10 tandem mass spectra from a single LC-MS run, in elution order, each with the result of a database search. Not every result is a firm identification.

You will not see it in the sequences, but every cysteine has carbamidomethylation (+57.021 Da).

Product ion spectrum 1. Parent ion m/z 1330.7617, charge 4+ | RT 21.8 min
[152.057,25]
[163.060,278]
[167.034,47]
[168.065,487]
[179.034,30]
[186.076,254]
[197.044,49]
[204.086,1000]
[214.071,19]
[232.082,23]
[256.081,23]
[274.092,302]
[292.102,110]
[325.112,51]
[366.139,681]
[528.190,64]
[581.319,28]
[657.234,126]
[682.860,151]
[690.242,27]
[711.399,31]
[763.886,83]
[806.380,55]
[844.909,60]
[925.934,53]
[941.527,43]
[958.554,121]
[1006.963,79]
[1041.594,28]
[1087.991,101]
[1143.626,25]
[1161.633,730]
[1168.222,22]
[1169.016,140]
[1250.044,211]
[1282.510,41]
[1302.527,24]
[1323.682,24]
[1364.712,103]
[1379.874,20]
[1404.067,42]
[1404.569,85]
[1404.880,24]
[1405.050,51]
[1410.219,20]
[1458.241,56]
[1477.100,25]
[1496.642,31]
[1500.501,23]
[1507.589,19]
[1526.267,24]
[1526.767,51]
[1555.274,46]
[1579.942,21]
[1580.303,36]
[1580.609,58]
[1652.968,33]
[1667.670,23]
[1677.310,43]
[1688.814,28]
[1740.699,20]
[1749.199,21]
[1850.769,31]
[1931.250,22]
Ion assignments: no ion series assigned
Best hit: unidentified

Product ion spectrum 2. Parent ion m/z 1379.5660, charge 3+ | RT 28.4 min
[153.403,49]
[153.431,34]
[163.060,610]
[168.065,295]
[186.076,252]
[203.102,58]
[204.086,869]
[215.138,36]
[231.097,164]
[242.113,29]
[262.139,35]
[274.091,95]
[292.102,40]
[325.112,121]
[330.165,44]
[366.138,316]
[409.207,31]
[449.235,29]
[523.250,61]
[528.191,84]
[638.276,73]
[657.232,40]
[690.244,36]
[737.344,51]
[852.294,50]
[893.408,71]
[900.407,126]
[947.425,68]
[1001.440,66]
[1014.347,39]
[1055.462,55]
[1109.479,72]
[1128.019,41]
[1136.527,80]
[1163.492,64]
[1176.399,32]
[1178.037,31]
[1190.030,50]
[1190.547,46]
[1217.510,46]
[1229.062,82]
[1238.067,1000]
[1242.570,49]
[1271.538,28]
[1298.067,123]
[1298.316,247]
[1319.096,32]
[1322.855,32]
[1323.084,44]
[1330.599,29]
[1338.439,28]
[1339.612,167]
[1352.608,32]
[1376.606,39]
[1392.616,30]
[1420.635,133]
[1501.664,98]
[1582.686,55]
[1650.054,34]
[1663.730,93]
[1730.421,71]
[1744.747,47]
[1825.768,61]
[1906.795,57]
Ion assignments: [(168.065, "ox HexNAc-2H2O"), (186.076, "ox HexNAc-H2O"), (204.086, "ox HexNAc"), (215.138, "a2"), (262.139, "y2"), (366.138, "ox HexHexNAc"), (409.207, "y3"), (523.250, "y4"), (528.191, "ox Hex2HexNAc"), (638.276, "y5"), (737.344, "y6"), (893.408, "Y2^3"), (900.407, "y7"), (947.425, "Y3^3"), (1001.440, "Y4^3"), (1055.462, "Y5^3"), (1136.527, "Y0^2"), (1238.067, "Y1^2"), (1339.612, "Y2^2"), (1420.635, "Y3^2"), (1501.664, "Y4^2"), (1582.686, "Y5^2")]
Best hit: ELEGMAGNKNNTIYVDNFDK, glycosylated (about 1865 Da of glycan, composition uncertain)
P(correct): 90%

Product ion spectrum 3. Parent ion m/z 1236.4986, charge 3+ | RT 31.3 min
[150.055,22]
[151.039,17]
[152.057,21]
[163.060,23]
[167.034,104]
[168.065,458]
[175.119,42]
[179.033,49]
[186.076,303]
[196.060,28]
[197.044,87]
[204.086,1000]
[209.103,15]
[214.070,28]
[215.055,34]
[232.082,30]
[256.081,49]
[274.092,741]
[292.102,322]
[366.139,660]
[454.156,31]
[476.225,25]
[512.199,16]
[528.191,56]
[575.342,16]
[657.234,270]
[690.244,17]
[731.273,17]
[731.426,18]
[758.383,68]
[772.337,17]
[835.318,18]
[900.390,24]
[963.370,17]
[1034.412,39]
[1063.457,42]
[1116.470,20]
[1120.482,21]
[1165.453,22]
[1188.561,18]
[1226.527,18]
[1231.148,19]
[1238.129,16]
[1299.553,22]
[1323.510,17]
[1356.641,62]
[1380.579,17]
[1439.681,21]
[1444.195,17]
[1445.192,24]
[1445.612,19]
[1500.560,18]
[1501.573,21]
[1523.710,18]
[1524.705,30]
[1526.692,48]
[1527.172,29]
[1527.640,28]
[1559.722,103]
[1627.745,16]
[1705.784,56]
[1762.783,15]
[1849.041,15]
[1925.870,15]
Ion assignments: no ion series assigned
Best hit: none found

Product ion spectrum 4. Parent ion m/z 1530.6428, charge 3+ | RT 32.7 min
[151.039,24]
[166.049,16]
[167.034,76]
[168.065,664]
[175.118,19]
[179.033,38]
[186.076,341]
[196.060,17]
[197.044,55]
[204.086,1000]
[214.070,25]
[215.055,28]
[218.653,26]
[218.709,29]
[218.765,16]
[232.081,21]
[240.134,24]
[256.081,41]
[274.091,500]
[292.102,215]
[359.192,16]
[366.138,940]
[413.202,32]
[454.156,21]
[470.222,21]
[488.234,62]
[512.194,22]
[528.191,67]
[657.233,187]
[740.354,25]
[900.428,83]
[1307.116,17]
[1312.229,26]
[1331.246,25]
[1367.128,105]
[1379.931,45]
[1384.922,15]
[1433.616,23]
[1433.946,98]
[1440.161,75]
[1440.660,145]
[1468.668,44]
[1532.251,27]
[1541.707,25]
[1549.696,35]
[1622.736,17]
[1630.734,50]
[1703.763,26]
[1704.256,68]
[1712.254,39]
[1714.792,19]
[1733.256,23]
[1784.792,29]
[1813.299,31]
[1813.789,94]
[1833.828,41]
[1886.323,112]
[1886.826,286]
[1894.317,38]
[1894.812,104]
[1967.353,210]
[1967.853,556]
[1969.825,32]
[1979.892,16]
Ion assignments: no ion series assigned
Best hit: no reliable match

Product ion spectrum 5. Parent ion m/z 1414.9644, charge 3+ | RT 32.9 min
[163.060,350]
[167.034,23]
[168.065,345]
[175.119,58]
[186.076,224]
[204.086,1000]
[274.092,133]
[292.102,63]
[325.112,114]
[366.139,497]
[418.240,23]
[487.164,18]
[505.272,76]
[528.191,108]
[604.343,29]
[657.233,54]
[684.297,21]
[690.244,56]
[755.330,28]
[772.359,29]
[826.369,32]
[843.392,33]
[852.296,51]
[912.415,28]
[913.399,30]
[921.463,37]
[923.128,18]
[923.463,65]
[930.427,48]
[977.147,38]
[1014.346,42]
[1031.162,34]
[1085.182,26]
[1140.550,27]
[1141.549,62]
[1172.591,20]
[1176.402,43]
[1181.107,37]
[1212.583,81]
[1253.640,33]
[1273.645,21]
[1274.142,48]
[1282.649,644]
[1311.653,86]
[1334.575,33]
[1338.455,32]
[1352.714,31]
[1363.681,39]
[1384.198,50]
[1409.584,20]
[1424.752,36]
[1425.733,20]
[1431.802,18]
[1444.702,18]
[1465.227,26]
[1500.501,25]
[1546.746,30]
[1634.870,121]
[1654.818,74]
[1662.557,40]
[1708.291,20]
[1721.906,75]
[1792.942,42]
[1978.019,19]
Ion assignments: [(168.065, "ox HexNAc-2H2O"), (175.119, "y1"), (186.076, "ox HexNAc-H2O"), (204.086, "ox HexNAc"), (274.092, "ox NeuAc-H2O"), (292.102, "ox NeuAc"), (366.139, "ox HexHexNAc"), (418.240, "y4"), (505.272, "y5"), (528.191, "ox Hex2HexNAc"), (604.343, "y6"), (657.233, "ox HexHexNAcNeuAc"), (684.297, "b7-17"), (755.330, "b8-17"), (772.359, "b8"), (826.369, "b9-17"), (843.392, "b9"), (912.415, "b10-18"), (913.399, "b10-17"), (923.128, "Y2^3"), (930.427, "b10"), (977.147, "Y3^3"), (1031.162, "Y4^3"), (1085.182, "Y5^3"), (1140.550, "b12"), (1181.107, "Y0^2"), (1253.640, "b13"), (1282.649, "Y1^2"), (1352.714, "b14"), (1384.198, "Y2^2"), (1431.802, "y14"), (1465.227, "Y3^2")]
Best hit: VTNSNANAASPLIVAGYNVSGSVR, glycosylated (about 1882 Da of glycan, composition uncertain)
P(correct): 90%

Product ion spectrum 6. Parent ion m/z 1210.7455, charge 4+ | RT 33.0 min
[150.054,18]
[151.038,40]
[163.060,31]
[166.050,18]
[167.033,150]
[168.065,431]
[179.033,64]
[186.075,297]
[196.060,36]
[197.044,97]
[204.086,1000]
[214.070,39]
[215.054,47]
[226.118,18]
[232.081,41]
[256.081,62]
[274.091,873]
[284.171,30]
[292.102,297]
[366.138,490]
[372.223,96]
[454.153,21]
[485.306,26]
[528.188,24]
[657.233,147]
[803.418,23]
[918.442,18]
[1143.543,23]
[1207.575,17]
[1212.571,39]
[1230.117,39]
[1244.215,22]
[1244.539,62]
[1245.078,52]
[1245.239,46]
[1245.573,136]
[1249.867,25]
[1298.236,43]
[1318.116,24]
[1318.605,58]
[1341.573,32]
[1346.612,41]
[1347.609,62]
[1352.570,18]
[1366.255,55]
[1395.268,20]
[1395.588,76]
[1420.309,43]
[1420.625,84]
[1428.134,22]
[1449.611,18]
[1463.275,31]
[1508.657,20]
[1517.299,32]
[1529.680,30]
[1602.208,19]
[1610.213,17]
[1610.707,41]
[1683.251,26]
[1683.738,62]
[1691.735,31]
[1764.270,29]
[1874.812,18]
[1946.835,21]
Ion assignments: no ion series assigned
Best hit: unidentified

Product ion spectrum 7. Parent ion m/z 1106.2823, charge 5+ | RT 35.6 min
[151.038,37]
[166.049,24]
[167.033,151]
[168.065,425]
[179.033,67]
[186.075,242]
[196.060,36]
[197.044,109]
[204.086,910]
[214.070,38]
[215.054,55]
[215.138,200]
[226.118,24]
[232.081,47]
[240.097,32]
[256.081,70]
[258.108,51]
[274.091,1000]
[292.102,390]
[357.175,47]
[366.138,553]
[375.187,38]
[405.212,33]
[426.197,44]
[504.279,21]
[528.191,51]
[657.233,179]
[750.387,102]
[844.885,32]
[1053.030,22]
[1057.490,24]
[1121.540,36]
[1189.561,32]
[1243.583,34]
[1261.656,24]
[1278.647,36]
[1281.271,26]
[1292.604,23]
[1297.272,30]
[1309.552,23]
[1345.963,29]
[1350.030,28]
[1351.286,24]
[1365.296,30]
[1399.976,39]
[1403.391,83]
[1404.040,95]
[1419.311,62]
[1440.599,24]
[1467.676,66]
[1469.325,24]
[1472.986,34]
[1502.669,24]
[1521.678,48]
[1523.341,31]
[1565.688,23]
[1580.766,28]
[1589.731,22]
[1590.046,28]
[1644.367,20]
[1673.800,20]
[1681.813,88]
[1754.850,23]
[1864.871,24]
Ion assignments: [(168.065, "ox HexNAc-2H2O"), (186.075, "ox HexNAc-H2O"), (204.086, "ox HexNAc"), (274.091, "ox NeuAc-H2O"), (292.102, "ox NeuAc"), (366.138, "ox HexHexNAc"), (405.212, "b3"), (504.279, "b4"), (528.191, "ox Hex2HexNAc"), (657.233, "ox HexHexNAcNeuAc"), (750.387, "y7"), (844.885, "y16^2"), (1057.490, "y9"), (1121.540, "Y1^3"), (1297.272, "Y4^3"), (1351.286, "Y5^3"), (1502.669, "y14"), (1681.813, "Y1^2"), (1754.850, "Y1+Fuc^2")]
Best hit: YIQVVYLHNNNISVVGSSDFCPPGHNTK carrying about 2368 Da of N-glycan of unsettled composition
P(correct): 90%

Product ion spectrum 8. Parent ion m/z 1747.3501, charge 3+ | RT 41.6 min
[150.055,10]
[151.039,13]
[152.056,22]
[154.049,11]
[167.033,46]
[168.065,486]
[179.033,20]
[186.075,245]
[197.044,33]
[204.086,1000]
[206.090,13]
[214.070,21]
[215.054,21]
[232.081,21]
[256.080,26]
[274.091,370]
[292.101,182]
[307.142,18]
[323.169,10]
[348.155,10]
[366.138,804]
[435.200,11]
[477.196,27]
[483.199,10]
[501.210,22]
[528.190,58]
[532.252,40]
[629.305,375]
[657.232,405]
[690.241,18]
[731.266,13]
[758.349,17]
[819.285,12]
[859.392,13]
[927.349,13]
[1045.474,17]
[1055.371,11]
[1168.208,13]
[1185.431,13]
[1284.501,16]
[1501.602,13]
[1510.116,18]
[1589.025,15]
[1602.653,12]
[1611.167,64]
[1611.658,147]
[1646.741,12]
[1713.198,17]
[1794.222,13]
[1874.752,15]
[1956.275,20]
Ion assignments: [(168.065, "ox HexNAc-2H2O"), (186.075, "ox HexNAc-H2O"), (204.086, "ox HexNAc"), (274.091, "ox NeuAc-H2O"), (292.101, "ox NeuAc"), (307.142, "y2"), (323.169, "int. PPQ"), (348.155, "b3"), (366.138, "ox HexHexNAc"), (435.200, "y3"), (477.196, "b4"), (483.199, "int. PPQC"), (528.190, "ox Hex2HexNAc"), (532.252, "y4"), (629.305, "y5"), (657.232, "ox HexHexNAcNeuAc"), (758.349, "y6"), (859.392, "y7"), (927.349, "b8"), (1045.474, "y8"), (1185.431, "b10"), (1284.501, "b11"), (1611.167, "Y1^2"), (1611.658, "Y1^2 13C"), (1874.752, "Y4^2")]
Best hit: SPYEMFGDEEVMCLNGNWTEPPQCK, glycosylated (about 2222 Da of glycan, composition uncertain)
P(correct): 90%

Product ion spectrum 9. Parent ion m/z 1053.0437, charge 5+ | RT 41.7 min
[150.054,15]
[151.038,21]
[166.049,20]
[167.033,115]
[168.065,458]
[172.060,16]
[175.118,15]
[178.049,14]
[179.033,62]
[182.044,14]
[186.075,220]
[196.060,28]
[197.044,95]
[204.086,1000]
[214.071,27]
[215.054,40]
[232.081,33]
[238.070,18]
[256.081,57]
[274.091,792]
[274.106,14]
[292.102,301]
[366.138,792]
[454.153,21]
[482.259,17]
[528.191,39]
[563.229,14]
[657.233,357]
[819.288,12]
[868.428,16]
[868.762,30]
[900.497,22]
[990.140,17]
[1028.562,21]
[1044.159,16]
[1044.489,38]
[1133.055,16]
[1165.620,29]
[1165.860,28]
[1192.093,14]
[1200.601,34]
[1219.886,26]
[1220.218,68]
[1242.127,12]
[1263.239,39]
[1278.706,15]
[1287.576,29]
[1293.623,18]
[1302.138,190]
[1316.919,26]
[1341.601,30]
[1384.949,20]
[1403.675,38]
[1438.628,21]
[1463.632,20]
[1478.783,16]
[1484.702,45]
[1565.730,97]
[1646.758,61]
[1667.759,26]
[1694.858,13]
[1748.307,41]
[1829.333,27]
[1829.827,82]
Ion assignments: [(168.065, "ox HexNAc-2H2O"), (175.118, "y1"), (186.075, "ox HexNAc-H2O"), (204.086, "ox HexNAc"), (274.091, "ox NeuAc-H2O"), (292.102, "ox NeuAc"), (366.138, "ox HexHexNAc"), (528.191, "ox Hex2HexNAc"), (657.233, "ox HexHexNAcNeuAc"), (868.428, "Y1^3"), (868.762, "Y1^3 13C"), (900.497, "y7"), (990.140, "Y3^3"), (1028.562, "y8"), (1044.159, "Y4^3"), (1044.489, "Y4^3 13C"), (1165.620, "y9"), (1200.601, "Y0^2"), (1278.706, "y10"), (1302.138, "Y1^2"), (1403.675, "Y2^2"), (1478.783, "y12"), (1484.702, "Y3^2"), (1565.730, "Y4^2"), (1646.758, "Y5^2"), (1694.858, "y14")]
Best hit: FN(+2861.00)LTETSEAEIHQSFQHLLR
P(correct): 90%

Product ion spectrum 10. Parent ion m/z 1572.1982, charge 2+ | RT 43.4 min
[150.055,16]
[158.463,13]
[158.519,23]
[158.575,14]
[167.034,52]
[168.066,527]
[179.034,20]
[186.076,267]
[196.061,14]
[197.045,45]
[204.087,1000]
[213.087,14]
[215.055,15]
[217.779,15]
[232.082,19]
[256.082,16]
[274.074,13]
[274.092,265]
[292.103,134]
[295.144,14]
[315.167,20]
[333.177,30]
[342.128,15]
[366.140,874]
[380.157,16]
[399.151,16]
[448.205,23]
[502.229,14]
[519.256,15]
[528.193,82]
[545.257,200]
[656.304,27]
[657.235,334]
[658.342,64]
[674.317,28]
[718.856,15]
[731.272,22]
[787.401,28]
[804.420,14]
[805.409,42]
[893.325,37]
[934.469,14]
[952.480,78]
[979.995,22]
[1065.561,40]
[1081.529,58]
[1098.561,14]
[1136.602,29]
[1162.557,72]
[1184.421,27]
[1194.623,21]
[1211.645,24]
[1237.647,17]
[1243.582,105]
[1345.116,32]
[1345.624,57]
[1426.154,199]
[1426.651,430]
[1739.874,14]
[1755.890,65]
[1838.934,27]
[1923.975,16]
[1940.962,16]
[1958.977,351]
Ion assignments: [(168.066, "ox HexNAc-2H2O"), (186.076, "ox HexNAc-H2O"), (204.087, "ox HexNAc"), (213.087, "int. PD"), (274.092, "ox NeuAc-H2O"), (292.103, "ox NeuAc"), (295.144, "int. FF"), (315.167, "y3-18"), (333.177, "y3"), (342.128, "int. PDE"), (366.140, "ox HexHexNAc"), (399.151, "int. PDEG"), (448.205, "y4"), (502.229, "b5-17"), (519.256, "b5"), (528.193, "ox Hex2HexNAc"), (545.257, "y5"), (657.235, "ox HexHexNAcNeuAc"), (658.342, "y6"), (674.317, "b7-17"), (787.401, "b8-17"), (804.420, "b8"), (805.409, "y7"), (934.469, "b9-17"), (952.480, "y8"), (979.995, "Y1^2"), (1065.561, "y9"), (1081.529, "b10-17"), (1098.561, "b10"), (1136.602, "y10"), (1162.557, "Y3^2"), (1194.623, "b11-17"), (1211.645, "b11"), (1237.647, "y11"), (1243.582, "Y4^2"), (1755.890, "Y0"), (1958.977, "Y1")]
Best hit: YLGN(+1386.49)ATAIFFLPDEGK via the M+1 peak
P(correct): 90%

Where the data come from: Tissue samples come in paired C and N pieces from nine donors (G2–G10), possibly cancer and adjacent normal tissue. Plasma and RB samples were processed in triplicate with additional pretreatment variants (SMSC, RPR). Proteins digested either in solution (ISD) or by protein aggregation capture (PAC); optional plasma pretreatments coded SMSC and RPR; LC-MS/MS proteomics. Cleavage enzyme: trypsin. Fragmentation by HCD.